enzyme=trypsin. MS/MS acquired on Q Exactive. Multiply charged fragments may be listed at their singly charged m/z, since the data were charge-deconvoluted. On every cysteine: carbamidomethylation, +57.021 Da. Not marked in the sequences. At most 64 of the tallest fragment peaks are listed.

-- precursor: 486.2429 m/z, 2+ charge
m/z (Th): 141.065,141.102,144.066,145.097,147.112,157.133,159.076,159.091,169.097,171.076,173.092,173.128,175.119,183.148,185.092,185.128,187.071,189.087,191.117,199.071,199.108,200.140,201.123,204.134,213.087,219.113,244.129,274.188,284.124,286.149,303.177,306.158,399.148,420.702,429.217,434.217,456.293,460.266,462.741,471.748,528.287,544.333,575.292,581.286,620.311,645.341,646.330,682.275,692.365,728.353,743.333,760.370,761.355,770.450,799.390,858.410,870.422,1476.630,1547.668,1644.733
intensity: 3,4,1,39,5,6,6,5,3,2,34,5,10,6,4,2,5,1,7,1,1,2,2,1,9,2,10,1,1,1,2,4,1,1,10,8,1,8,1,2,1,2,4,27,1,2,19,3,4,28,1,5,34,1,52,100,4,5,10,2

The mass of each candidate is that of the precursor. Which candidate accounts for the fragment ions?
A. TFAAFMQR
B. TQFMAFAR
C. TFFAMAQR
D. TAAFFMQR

Candidate D.

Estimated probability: 99%
Annotation: 145.097 is a2, 173.092 is b2, 175.119 is y1, 191.117 is int. AF-CO, 219.113 is int. AF, 244.129 is b3, 286.149 is y2-NH3, 303.177 is y2, 434.217 is y3, 581.286 is y4, 728.353 is y5, 799.390 is y6, 870.422 is y7